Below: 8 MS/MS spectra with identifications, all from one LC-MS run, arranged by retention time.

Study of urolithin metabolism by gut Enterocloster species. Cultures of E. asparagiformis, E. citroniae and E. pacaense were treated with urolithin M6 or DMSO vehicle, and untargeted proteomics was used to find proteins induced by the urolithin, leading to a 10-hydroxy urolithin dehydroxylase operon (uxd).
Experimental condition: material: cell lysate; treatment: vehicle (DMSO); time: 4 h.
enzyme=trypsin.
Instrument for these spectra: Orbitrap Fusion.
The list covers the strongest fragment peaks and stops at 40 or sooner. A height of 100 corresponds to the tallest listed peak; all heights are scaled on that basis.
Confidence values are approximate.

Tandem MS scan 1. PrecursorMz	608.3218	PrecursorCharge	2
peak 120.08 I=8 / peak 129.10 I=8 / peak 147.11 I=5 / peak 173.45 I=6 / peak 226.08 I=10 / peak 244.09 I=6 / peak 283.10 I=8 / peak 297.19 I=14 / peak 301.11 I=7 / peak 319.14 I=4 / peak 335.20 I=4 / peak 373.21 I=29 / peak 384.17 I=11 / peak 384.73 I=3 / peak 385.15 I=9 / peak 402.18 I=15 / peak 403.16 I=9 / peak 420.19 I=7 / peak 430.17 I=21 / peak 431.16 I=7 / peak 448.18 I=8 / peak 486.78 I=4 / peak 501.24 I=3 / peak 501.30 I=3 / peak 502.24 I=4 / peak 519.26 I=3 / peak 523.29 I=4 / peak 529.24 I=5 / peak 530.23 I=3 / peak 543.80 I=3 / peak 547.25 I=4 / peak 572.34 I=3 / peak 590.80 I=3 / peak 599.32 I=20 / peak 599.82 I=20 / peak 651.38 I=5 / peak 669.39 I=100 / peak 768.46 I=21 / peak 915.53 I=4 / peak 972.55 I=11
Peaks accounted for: 147.11 is y1, 373.21 is y3, 501.30 is y4, 572.34 is y5, 669.39 is y6, 335.20 is y6++, 768.46 is y7, 384.73 is y7++, 915.53 is y8, 972.55 is y9, 486.78 is y9++, 543.80 is y10++, 244.09 is b2, 301.11 is b3, 448.18 is b4, 547.25 is b5, 129.10 is y1-H2O, 651.38 is y6-H2O, 226.08 is b2-H2O, 283.10 is b3-H2O, 430.17 is b4-H2O, 529.24 is b5-H2O, 530.23 is b5-NH3, 420.19 is a4, 519.26 is a5, 599.32 is precursor-H2O++, 297.19 is int PAK, 319.14 is int NGF, 523.29 is int PAKPE, 120.08 is immonium F, 599.82 is precursor-H2O++ iso1
Leading candidate: ENGFVPAKPEK (firm)

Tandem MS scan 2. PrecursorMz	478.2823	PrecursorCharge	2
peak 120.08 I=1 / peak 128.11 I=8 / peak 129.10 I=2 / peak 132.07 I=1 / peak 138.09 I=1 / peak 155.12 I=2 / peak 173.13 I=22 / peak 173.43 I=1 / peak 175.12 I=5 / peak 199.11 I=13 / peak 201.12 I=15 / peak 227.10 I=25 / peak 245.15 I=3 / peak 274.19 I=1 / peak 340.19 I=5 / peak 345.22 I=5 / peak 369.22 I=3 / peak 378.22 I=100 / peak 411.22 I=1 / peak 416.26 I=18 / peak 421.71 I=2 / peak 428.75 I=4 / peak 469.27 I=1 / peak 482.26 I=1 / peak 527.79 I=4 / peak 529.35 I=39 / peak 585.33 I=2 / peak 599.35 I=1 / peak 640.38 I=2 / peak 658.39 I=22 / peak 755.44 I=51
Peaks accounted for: 175.12 is y1, 274.19 is y2, 345.22 is y3, 416.26 is y4, 529.35 is y5, 658.39 is y6, 755.44 is y7, 378.22 is y7++, 428.75 is y8++, 201.12 is b2, 640.38 is y6-H2O, 369.22 is y7-H2O++, 173.13 is a2, 469.27 is precursor-H2O++, 199.11 is int TP, 227.10 is int PE, 340.19 is int PEI, 411.22 is int PEIA, 482.26 is int PEIAA
Leading candidate: VTPEIAAVR (firm)

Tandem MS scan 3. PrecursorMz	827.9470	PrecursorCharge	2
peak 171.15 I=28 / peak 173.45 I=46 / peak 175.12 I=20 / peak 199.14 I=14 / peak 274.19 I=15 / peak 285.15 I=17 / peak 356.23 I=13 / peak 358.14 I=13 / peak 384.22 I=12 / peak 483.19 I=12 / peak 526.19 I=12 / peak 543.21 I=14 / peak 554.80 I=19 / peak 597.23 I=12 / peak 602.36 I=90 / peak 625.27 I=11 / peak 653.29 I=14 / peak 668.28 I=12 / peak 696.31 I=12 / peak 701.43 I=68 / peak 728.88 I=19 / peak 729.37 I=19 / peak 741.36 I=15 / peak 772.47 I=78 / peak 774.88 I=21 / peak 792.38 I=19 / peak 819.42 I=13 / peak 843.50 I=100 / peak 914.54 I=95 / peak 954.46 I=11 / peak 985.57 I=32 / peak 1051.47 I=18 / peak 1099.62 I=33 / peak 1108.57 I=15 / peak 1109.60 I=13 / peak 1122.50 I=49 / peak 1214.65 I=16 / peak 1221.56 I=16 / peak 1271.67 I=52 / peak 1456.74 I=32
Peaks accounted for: 175.12 is y1, 274.19 is y2, 602.36 is y6, 701.43 is y7, 772.47 is y8, 843.50 is y9, 914.54 is y10, 985.57 is y11, 1099.62 is y12, 1214.65 is y13, 1271.67 is y14, 1456.74 is y17, 728.88 is y17++, 199.14 is b2, 384.22 is b5, 741.36 is b9, 954.46 is b12, 653.29 is b8-NH3, 171.15 is a2, 356.23 is a5, 819.42 is precursor-NH3++, 285.15 is int VGGA, 358.14 is int AGDN
Leading candidate: VVGGAGDNAAAAVGTGIVR (firm)
From protein: Xylulose kinase (xylB, A0A3E2VJM7)
Location: 234-252
Taxon: Enterocloster citroniae

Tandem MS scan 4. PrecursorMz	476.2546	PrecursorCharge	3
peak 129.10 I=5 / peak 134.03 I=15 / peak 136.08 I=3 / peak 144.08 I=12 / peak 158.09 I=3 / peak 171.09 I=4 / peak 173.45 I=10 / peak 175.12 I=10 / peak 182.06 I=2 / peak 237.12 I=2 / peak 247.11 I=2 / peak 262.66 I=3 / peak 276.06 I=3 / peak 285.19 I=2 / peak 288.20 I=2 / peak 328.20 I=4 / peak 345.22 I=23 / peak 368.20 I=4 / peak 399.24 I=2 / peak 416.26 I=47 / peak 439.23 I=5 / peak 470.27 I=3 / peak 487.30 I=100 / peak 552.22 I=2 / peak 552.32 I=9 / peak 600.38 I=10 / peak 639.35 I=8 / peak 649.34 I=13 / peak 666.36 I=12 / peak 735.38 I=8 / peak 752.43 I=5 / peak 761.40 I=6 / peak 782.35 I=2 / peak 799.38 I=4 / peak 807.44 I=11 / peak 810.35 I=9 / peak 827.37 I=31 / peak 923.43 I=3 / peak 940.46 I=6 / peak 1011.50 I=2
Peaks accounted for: 175.12 is y1, 288.20 is y2, 345.22 is y3, 416.26 is y4, 487.30 is y5, 600.38 is y6, 761.40 is y7, 439.23 is b3, 552.32 is b4, 666.36 is b5, 827.37 is b6, 940.46 is b7, 1011.50 is b8, 158.09 is y1-NH3, 328.20 is y3-NH3, 399.24 is y4-NH3, 470.27 is y5-NH3, 649.34 is b5-NH3, 810.35 is b6-NH3, 923.43 is b7-NH3, 799.38 is a6, 276.06 is int NC[+58.0055], 552.22 is int YINC[+58.0055], 136.08 is immonium Y
Leading candidate: KFYINC[+58.0055]LAAGLR (good)

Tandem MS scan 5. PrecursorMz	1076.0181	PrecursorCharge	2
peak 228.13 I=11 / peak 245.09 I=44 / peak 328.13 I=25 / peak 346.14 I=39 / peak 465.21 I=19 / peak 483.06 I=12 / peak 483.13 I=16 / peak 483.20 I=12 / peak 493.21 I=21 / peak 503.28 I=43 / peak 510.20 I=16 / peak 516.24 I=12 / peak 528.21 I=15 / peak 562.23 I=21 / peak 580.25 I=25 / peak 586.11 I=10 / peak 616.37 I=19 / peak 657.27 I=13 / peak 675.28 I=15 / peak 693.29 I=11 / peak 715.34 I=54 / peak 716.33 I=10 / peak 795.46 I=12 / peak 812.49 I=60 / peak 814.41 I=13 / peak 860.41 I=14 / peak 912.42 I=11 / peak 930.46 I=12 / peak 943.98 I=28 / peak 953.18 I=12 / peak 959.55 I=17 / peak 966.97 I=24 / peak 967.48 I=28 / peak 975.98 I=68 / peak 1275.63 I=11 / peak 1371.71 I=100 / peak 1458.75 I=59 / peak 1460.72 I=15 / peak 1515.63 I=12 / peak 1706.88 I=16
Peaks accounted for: 503.28 is y4, 616.37 is y5, 812.49 is y7, 959.55 is y8, 1371.71 is y12, 1458.75 is y13, 1706.88 is y15, 975.98 is y17++, 693.29 is b6, 795.46 is y7-NH3, 943.98 is y17-CH4SO++, 966.97 is y17-H2O++, 528.21 is b5-H2O, 675.28 is b6-H2O, 716.33 is b7-CH4SO, 228.13 is int IN, 245.09 is int PM(+15.99), 328.13 is int PM(+15.99)T-H2O, 346.14 is int PM(+15.99)T, 580.25 is int PM(+15.99)TFS
Leading candidate: EAPM(+15.99)TFSPDAEFPVINIEK (good)

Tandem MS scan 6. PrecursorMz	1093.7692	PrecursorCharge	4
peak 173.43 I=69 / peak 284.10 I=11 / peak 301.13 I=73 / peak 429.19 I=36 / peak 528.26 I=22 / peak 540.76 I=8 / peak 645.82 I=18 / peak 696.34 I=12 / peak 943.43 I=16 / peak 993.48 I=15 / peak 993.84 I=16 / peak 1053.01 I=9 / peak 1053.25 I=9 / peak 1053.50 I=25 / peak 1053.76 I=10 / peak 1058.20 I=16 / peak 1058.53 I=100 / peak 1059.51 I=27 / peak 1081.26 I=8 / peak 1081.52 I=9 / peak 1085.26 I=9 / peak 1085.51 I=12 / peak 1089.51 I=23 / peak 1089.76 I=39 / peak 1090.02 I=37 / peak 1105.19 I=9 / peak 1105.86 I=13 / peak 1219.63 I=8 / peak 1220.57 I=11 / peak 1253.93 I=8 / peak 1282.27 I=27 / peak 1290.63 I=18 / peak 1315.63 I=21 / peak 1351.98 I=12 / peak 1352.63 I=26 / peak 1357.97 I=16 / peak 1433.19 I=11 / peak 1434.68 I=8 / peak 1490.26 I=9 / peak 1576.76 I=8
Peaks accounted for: 943.43 is y9, 540.76 is y10++, 1290.63 is y12, 645.82 is y12++, 696.34 is y13++, 1433.19 is y25++, 993.48 is y26+++, 1105.19 is y29+++, 1282.27 is y34+++, 1357.97 is y36+++, 301.13 is b2, 429.19 is b3, 528.26 is b4, 1089.51 is precursor-NH3++++, 1089.76 is precursor-NH3++++ iso1, 1090.02 is precursor-NH3++++ iso2
Leading candidate: YHQVSTDEVYGDLPLDRPELFFTEETPLHTSSPYSSSK (good)
From protein: dTDP-glucose 4,6-dehydratase (rfbB, C0CU74)
Location: 120-157
Taxon: [Clostridium] asparagiforme

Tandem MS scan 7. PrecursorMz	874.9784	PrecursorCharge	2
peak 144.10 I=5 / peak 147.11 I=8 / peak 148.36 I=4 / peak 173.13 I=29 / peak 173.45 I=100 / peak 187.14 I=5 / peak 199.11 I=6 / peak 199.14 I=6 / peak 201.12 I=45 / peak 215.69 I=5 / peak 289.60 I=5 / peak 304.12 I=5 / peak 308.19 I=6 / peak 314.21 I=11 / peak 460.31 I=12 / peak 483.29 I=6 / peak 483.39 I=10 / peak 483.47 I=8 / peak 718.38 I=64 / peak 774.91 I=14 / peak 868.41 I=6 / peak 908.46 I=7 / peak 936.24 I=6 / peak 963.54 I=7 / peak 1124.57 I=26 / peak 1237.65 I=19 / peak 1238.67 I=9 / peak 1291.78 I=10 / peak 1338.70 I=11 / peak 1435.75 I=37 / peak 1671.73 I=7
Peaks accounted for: 147.11 is y1, 460.31 is y4, 963.54 is y8, 1124.57 is y9, 1237.65 is y10, 1338.70 is y11, 1435.75 is y12, 718.38 is y12++, 774.91 is y13++, 201.12 is b2, 314.21 is b3, 173.13 is a2, 199.11 is int PT
Leading candidate: TVLPTLC[+58.0055]NEFISLLK (good)

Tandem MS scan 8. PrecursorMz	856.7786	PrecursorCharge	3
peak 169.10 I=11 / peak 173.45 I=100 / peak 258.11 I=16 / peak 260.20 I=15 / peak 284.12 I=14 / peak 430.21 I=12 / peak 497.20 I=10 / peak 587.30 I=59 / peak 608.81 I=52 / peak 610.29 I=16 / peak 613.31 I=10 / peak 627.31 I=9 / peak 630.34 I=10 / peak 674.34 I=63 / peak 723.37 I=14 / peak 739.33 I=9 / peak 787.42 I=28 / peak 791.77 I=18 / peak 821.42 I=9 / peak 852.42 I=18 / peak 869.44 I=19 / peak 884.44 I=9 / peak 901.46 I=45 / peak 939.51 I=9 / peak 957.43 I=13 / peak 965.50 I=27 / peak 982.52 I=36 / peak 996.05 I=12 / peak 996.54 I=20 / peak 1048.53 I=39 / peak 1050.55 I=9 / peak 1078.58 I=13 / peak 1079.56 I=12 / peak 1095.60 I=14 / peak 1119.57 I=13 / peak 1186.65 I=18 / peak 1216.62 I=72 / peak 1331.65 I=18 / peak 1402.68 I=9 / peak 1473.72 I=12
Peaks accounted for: 260.20 is y2, 587.30 is y5, 674.34 is y6, 787.42 is y7, 901.46 is y8, 1048.53 is y9, 1119.57 is y10, 1216.62 is y11, 608.81 is y11++, 1331.65 is y12, 1402.68 is y13, 1473.72 is y14, 627.31 is b6, 869.44 is b8, 982.52 is b9, 1095.60 is b10, 884.44 is y8-NH3, 497.20 is b5-NH3, 610.29 is b6-NH3, 723.37 is b7-NH3, 965.50 is b9-NH3, 1078.58 is b10-NH3, 169.10 is int PA, 258.11 is int AAD, 284.12 is int ADP, 430.21 is int PAFN
Leading candidate: GLDNNLLELIAADPAFNLSPDDLK (firm)